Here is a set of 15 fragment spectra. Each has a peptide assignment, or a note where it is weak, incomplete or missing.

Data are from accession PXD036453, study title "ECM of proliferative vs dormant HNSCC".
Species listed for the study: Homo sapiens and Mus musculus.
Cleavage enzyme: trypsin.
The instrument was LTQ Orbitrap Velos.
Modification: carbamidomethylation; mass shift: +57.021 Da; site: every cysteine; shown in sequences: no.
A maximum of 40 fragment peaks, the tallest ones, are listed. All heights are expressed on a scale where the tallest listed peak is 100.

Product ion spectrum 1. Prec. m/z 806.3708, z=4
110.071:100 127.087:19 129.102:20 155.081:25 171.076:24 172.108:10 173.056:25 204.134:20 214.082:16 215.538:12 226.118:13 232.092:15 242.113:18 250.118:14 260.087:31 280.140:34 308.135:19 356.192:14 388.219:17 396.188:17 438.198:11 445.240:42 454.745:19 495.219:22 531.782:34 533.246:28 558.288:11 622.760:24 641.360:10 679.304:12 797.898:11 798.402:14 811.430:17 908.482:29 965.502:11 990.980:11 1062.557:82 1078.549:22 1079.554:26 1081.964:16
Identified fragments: [(110.07, "immonium H"), (1062.56, "y12"), (445.24, "y5"), (531.78, "y12²⁺"), (260.09, "b3"), (908.48, "y10"), (533.25, "PGAP[Oxidation]GH internal"), (173.06, "b2"), (155.08, "PG internal"), (171.08, "P[Oxidation]G internal"), (204.13, "y2"), (129.10, "y1-H2O"), (454.75, "y10²⁺"), (308.14, "P[Oxidation]GH internal"), (127.09, "PG-CO internal"), (242.11, "P[Oxidation]GA internal"), (811.43, "y9"), (396.19, "P[Oxidation]GAPG internal"), (388.22, "y4"), (232.09, "a3"), (798.40, "y18²⁺ isotope"), (356.19, "P[Oxidation]GGK internal"), (226.12, "GAP internal"), (965.50, "y11"), (797.90, "y18²⁺"), (641.36, "y7")]
Proposed sequence: DGSP[Oxidation]GGKGDRGENGSP[Oxidation]GAPGAP[Oxidation]GHPGPP[Oxidation]GPVGPSGK
Confidence: 0.15
Other possibilities: DGSP[Oxidation]GGKGDRGENGSP[Oxidation]GAP[Oxidation]GAPGHPGPP[Oxidation]GPVGPSGK, probability 0.15

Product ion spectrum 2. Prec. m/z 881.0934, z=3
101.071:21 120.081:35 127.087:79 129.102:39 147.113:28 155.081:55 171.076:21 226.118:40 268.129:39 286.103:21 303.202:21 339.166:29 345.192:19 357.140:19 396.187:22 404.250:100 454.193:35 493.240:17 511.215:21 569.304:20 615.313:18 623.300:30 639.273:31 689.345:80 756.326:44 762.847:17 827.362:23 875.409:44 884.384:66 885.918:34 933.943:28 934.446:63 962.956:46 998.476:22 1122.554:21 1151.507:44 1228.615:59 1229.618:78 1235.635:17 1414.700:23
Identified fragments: [(875.41, "precursor-NH3³⁺"), (101.07, "immonium Q"), (511.22, "b6"), (1122.55, "y25²⁺"), (569.30, "y11²⁺")]
Proposed sequence: GEGGPP[Oxidation]GVAGP[Oxidation]P[Oxidation]GGSGPAGPP[Oxidation]GPQGVKGER
Confidence: 0.15
Other possibilities: GEGGPP[Oxidation]GVAGPP[Oxidation]GGSGP[Oxidation]AGPP[Oxidation]GPQGVKGER, probability 0.15

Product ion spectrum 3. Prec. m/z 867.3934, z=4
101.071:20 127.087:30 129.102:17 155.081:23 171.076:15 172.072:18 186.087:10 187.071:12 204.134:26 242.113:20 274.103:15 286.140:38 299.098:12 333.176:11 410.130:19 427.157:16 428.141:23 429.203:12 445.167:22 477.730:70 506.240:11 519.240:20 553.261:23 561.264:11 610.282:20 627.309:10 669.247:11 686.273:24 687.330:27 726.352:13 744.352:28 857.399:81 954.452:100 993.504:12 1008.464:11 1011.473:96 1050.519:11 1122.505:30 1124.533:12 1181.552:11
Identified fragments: [(1011.47, "y22-NH3²⁺"), (857.40, "y9"), (127.09, "GP-CO internal"), (744.35, "y8"), (687.33, "y7"), (204.13, "y2"), (686.27, "b8"), (155.08, "GP internal"), (428.14, "b5-NH3"), (445.17, "b5"), (101.07, "immonium Q"), (519.24, "y5"), (242.11, "P[Oxidation]GA internal"), (172.07, "b2"), (129.10, "y1-H2O"), (427.16, "b5-H2O"), (274.10, "SGE internal"), (171.08, "P[Oxidation]G internal"), (187.07, "GE internal"), (429.20, "y9²⁺"), (299.10, "b4-NH3"), (669.25, "b8-NH3"), (333.18, "y3"), (186.09, "QG internal")]
Proposed sequence: GNSGEP[Oxidation]GAP[Oxidation]GNKGDTGAKGEP[Oxidation]GATGVQGP[Oxidation]P[Oxidation]GPAGEEGK
Confidence: 0.40

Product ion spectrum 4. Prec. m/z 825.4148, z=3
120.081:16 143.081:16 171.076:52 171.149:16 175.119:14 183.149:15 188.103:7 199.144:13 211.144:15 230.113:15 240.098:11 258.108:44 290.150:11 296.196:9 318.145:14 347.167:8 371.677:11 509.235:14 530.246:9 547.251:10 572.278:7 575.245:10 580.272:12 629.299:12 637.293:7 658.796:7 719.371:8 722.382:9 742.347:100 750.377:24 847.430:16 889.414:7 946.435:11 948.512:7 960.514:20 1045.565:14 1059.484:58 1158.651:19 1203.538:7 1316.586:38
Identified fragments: [(742.35, "y7"), (1059.48, "y10"), (171.08, "P[Oxidation]G internal"), (258.11, "P[Oxidation]GS internal"), (1316.59, "y13"), (1158.65, "b13"), (143.08, "AA internal"), (120.08, "immonium F"), (171.15, "a2"), (183.15, "PL-CO internal"), (211.14, "PL internal"), (175.12, "y1"), (318.15, "P[Oxidation]GF internal"), (1045.57, "b12"), (509.24, "P[Oxidation]GPP[Oxidation]GA internal"), (199.14, "b2"), (629.30, "y6"), (371.68, "y7²⁺"), (946.44, "y9"), (240.10, "P[Oxidation]GS-H2O internal"), (575.25, "P[Oxidation]GSP[Oxidation]GF internal"), (296.20, "b3"), (530.25, "y10²⁺"), (347.17, "y3"), (572.28, "y5"), (658.80, "y13²⁺"), (889.41, "y8"), (1203.54, "y12")]
Proposed sequence: VVPLP[Oxidation]GPP[Oxidation]GAAGLP[Oxidation]GSP[Oxidation]GFP[Oxidation]GPQGDR
Confidence: 0.60

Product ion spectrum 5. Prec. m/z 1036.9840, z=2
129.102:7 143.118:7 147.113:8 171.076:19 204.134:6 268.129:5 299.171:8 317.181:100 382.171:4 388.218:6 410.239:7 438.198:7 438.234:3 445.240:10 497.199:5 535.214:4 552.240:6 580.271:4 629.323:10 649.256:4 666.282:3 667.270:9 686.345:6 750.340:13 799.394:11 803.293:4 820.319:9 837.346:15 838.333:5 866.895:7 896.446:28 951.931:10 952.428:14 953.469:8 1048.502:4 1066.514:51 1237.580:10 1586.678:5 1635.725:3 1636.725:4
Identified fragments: [(317.18, "y3"), (1066.51, "y12"), (896.45, "y10"), (171.08, "P[Oxidation]G internal"), (952.43, "y21²⁺ isotope"), (799.39, "y9"), (1237.58, "y14"), (629.32, "y7"), (951.93, "y21²⁺"), (445.24, "y5"), (147.11, "y1"), (953.47, "y11"), (299.17, "y3-H2O"), (410.24, "a5"), (143.12, "a2"), (866.90, "y19²⁺"), (438.20, "P[Oxidation]GPP[Oxidation]G internal"), (129.10, "y1-H2O"), (204.13, "y2"), (686.35, "y8"), (552.24, "P[Oxidation]GPP[Oxidation]GN internal"), (388.22, "y4"), (268.13, "P[Oxidation]GP internal"), (382.17, "PP[Oxidation]GN internal"), (1636.73, "y18 isotope"), (1048.50, "y12-H2O"), (1635.73, "y18"), (438.23, "b5")]
Proposed sequence: GLP[Oxidation]GPP[Oxidation]GNNGNP[Oxidation]GPP[Oxidation]GPSGAP[Oxidation]GK
Confidence: 0.70

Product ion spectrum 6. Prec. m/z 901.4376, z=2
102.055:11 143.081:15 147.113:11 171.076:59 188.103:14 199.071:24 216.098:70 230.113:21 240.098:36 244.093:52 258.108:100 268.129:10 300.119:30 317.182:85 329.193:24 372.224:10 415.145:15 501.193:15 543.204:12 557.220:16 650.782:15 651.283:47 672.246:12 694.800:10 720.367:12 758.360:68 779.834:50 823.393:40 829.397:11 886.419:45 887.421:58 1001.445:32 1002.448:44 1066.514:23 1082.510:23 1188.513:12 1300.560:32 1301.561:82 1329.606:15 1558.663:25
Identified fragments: [(317.18, "y3"), (823.39, "y19²⁺"), (1082.51, "y12"), (720.37, "b9"), (102.06, "immonium E"), (147.11, "y1")]
Proposed sequence: VGPP[Oxidation]GPAGAP[Oxidation]GP[Oxidation]AGPAGEP[Oxidation]GK
Confidence: 0.15
Other possibilities: VGPP[Oxidation]GPAGAP[Oxidation]GPAGP[Oxidation]AGEP[Oxidation]GK, probability 0.15

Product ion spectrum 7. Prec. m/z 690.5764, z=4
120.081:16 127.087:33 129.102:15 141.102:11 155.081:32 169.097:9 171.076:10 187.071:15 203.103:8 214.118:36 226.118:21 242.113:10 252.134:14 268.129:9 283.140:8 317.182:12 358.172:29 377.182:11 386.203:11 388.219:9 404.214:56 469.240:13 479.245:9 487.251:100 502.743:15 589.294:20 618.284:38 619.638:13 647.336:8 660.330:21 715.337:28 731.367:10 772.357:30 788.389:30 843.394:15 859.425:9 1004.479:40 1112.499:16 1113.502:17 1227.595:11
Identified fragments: no ion series assigned
Proposed sequence: unassigned

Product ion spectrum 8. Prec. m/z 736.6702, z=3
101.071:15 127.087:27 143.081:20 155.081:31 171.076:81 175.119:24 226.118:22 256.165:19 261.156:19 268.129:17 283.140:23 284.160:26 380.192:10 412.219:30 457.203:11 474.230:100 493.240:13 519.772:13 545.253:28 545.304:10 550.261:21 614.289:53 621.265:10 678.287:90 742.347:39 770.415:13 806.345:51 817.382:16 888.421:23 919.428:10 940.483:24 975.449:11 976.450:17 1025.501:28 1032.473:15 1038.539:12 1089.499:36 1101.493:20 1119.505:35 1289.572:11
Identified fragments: [(474.23, "y4"), (678.29, "y6"), (171.08, "P[Oxidation]G internal"), (614.29, "y6-CH4SO"), (806.35, "y7"), (742.35, "b9-H2O"), (1089.50, "y10"), (1119.51, "b14"), (155.08, "b2"), (412.22, "P[Oxidation]GLQ internal"), (1025.50, "y10-CH4SO"), (545.25, "y10²⁺"), (127.09, "a2"), (284.16, "P[Oxidation]GL internal"), (175.12, "y1"), (283.14, "b4"), (888.42, "b11"), (226.12, "b3"), (550.26, "b7"), (1101.49, "b14-H2O"), (143.08, "P[Oxidation]G-CO internal"), (976.45, "y9"), (268.13, "GPP[Oxidation] internal"), (817.38, "b10"), (1032.47, "b13"), (101.07, "immonium Q"), (493.24, "b6"), (457.20, "y4-NH3"), (975.45, "b12"), (1289.57, "b16"), (380.19, "b5"), (919.43, "y8"), (621.27, "y5")]
Proposed sequence: GPAGPP[Oxidation]GPP[Oxidation]GASGSP[Oxidation]GLQGM[Oxidation]P[Oxidation]GER
Confidence: 0.70

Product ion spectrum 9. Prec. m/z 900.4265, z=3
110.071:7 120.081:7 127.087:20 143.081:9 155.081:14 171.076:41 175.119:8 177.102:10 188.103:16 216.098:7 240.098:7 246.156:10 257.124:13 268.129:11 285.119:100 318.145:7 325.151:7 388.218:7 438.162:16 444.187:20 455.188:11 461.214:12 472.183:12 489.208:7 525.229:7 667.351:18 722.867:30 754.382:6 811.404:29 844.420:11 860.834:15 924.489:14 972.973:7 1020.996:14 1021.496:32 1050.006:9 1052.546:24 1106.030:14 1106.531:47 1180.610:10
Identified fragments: [(285.12, "P[Oxidation]GN internal"), (1021.50, "y23²⁺ isotope"), (811.40, "y9"), (1052.55, "y12"), (667.35, "y7"), (1106.03, "y25²⁺"), (1021.00, "y23²⁺"), (924.49, "y10"), (257.12, "QGA internal"), (461.21, "a5"), (472.18, "b5-NH3"), (455.19, "P[Oxidation]GNP[Oxidation]G internal"), (268.13, "P[Oxidation]GP internal"), (177.10, "a2"), (1180.61, "y13"), (175.12, "y1"), (110.07, "immonium H"), (525.23, "P[Oxidation]GPP[Oxidation]GS internal"), (120.08, "immonium F"), (325.15, "GPP[Oxidation]G internal"), (489.21, "b5"), (318.15, "b3"), (754.38, "y8")]
Proposed sequence: GFP[Oxidation]GNP[Oxidation]GPP[Oxidation]GSP[Oxidation]GAAGHQGAIGSP[Oxidation]GPAGPR
Confidence: 0.30

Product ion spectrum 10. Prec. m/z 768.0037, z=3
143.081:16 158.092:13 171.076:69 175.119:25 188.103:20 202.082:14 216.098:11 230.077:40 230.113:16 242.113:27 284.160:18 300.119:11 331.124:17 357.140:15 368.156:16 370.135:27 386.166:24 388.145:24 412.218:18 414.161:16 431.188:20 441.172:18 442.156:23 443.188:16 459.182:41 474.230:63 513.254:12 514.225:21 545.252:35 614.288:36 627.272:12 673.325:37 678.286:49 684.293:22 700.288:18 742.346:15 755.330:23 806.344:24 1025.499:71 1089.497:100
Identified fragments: [(1089.50, "y10"), (1025.50, "y10-CH4SO"), (474.23, "y4"), (678.29, "y6"), (614.29, "y6-CH4SO"), (545.25, "y10²⁺"), (242.11, "GPS internal"), (175.12, "y1"), (806.34, "y7"), (284.16, "P[Oxidation]GL internal"), (412.22, "P[Oxidation]GLQ internal"), (331.12, "GDTG internal"), (230.11, "a3"), (742.35, "y7-CH4SO"), (158.09, "y1-NH3"), (513.25, "y10-CH4SO²⁺"), (300.12, "P[Oxidation]GE internal")]
Proposed sequence: GSP[Oxidation]GPSGTP[Oxidation]GDTGP[Oxidation]P[Oxidation]GLQGM[Oxidation]P[Oxidation]GER
Confidence: 0.20
Other possibilities: GSP[Oxidation]GP[Oxidation]SGTP[Oxidation]GDTGPP[Oxidation]GLQGM[Oxidation]P[Oxidation]GER, probability 0.20

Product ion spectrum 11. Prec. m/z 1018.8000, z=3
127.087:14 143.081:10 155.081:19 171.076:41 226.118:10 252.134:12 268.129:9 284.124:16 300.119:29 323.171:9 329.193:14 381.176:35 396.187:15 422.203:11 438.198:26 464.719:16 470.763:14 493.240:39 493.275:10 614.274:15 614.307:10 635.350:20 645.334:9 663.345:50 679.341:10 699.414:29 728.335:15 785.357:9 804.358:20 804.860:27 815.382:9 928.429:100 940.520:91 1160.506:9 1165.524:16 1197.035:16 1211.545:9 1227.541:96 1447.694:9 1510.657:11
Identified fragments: [(928.43, "y10"), (1227.54, "y13"), (663.35, "b8"), (493.24, "P[Oxidation]GPPGA internal"), (381.18, "PPGE internal"), (300.12, "GEP[Oxidation] internal"), (804.86, "y17²⁺ isotope"), (635.35, "a8"), (804.36, "y17²⁺"), (464.72, "y10²⁺"), (284.12, "PGE internal"), (396.19, "P[Oxidation]GPQ internal"), (614.27, "y13²⁺"), (329.19, "y3"), (252.13, "GPP internal"), (422.20, "P[Oxidation]GPPG internal"), (1510.66, "y16"), (226.12, "PGA internal"), (614.31, "y6"), (1447.69, "b16"), (268.13, "P[Oxidation]GP internal"), (323.17, "b4-H2O"), (645.33, "b8-H2O"), (815.38, "y9")]
Proposed sequence: GLP[Oxidation]GPPGAP[Oxidation]GPQGFQGPPGEP[Oxidation]GEP[Oxidation]GGSGPMGPR
Confidence: 0.30

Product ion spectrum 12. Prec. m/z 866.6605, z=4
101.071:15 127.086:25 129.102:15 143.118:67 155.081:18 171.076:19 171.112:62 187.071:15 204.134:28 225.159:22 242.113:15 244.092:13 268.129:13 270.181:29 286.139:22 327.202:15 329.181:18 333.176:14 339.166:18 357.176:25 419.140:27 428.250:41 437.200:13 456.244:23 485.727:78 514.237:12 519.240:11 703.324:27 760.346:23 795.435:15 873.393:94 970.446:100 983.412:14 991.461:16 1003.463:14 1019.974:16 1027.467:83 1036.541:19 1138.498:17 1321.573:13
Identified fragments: [(970.45, "y10"), (873.39, "y9"), (1027.47, "y11"), (485.73, "y10²⁺"), (143.12, "a2"), (171.11, "b2"), (428.25, "a5"), (270.18, "b3"), (204.13, "y2"), (703.32, "y7"), (357.18, "P[Oxidation]GSV internal"), (127.09, "GP-CO internal"), (760.35, "y8"), (456.24, "b5"), (286.14, "VGE internal"), (171.08, "P[Oxidation]G internal"), (155.08, "GP internal"), (339.17, "P[Oxidation]GPA internal"), (1138.50, "y12-NH3"), (129.10, "y1-H2O"), (101.07, "immonium Q"), (187.07, "GE internal"), (327.20, "b4"), (242.11, "GPS internal"), (333.18, "y3"), (1003.46, "y33³⁺"), (268.13, "P[Oxidation]GP internal"), (437.20, "y9²⁺"), (514.24, "y11²⁺"), (519.24, "y5")]
Proposed sequence: GLVGEP[Oxidation]GPAGSKGESGNKGEP[Oxidation]GSVGAQGPP[Oxidation]GPSGEEGK
Confidence: 0.35

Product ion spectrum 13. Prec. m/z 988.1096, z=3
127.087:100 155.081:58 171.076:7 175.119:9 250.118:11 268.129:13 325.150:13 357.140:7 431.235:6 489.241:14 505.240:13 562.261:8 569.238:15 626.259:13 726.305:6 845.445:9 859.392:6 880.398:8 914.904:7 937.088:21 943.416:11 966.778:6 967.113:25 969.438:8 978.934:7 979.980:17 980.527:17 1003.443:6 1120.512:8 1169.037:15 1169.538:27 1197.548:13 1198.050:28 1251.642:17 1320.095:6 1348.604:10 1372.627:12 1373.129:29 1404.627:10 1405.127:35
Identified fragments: [(127.09, "a2"), (155.08, "b2"), (1198.05, "y26²⁺ isotope"), (1169.54, "y25²⁺ isotope"), (1169.04, "y25²⁺"), (569.24, "b6"), (489.24, "y5"), (268.13, "b3"), (325.15, "b4"), (626.26, "b7"), (1197.55, "y26²⁺"), (943.42, "y20²⁺"), (250.12, "b3-H2O"), (1404.63, "y30²⁺"), (175.12, "y1"), (1120.51, "y24²⁺"), (978.93, "y21²⁺"), (914.90, "y19²⁺"), (171.08, "P[Oxidation]G internal"), (859.39, "y9"), (1003.44, "y11")]
Proposed sequence: GPP[Oxidation]GP[Oxidation]MGPP[Oxidation]GLAGPP[Oxidation]GESGREGSP[Oxidation]GAEGSP[Oxidation]GR
Confidence: 0.20
Other possibilities: GPP[Oxidation]GPM[Oxidation]GPP[Oxidation]GLAGPP[Oxidation]GESGREGSP[Oxidation]GAEGSP[Oxidation]GR, probability 0.15

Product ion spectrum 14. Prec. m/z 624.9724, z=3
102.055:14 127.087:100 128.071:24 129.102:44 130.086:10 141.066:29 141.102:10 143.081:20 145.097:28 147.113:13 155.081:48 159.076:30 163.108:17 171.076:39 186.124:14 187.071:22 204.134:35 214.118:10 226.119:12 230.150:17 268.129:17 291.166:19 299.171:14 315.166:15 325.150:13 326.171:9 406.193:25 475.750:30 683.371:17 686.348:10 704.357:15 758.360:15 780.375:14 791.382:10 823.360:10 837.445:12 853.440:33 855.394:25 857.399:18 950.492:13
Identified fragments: [(129.10, "a2"), (204.13, "y2"), (853.44, "y9"), (475.75, "y10²⁺"), (268.13, "P[Oxidation]GP internal"), (683.37, "y7"), (186.12, "y2-H2O"), (147.11, "y1"), (325.15, "GPP[Oxidation]G internal"), (950.49, "y10"), (226.12, "AGP internal"), (130.09, "y1-NH3")]
Proposed sequence: VGP[Oxidation]P[Oxidation]GPSGNAGPP[Oxidation]GPP[Oxidation]GP[Oxidation]VGK
Confidence: 0.10
Other possibilities: VGPP[Oxidation]GP[Oxidation]SGNAGPP[Oxidation]GPP[Oxidation]GP[Oxidation]VGK, probability 0.10; VGP[Oxidation]P[Oxidation]GPSGNAGPP[Oxidation]GP[Oxidation]P[Oxidation]GPVGK, probability 0.10; VGPP[Oxidation]GP[Oxidation]SGNAGPP[Oxidation]GP[Oxidation]P[Oxidation]GPVGK, probability 0.10

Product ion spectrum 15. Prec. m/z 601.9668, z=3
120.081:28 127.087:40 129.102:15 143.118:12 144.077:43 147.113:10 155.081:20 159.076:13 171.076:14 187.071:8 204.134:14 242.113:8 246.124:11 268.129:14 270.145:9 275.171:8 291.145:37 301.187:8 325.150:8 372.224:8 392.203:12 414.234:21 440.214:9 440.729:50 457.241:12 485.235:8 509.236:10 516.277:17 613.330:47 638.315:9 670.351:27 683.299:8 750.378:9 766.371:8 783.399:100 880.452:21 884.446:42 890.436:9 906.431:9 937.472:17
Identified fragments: [(783.40, "y9"), (440.73, "y10²⁺"), (613.33, "y7"), (127.09, "GP-CO internal"), (670.35, "y8"), (880.45, "y10"), (155.08, "GP internal"), (937.47, "y11"), (516.28, "y6"), (129.10, "y1-H2O"), (171.08, "P[Oxidation]G internal"), (204.13, "y2"), (268.13, "GPP[Oxidation] internal"), (159.08, "b2"), (392.20, "y9²⁺"), (147.11, "y1"), (509.24, "P[Oxidation]GPP[Oxidation]GA internal"), (906.43, "b11-H2O"), (325.15, "GPP[Oxidation]G internal"), (242.11, "P[Oxidation]GA internal"), (275.17, "y3"), (766.37, "y9-NH3"), (683.30, "b8")]
Proposed sequence: TGPP[Oxidation]GP[Oxidation]SGIAGPP[Oxidation]GPP[Oxidation]GAAGK
Confidence: 0.35
Other possibilities: TGP[Oxidation]P[Oxidation]GPSGIAGPP[Oxidation]GPP[Oxidation]GAAGK, probability 0.35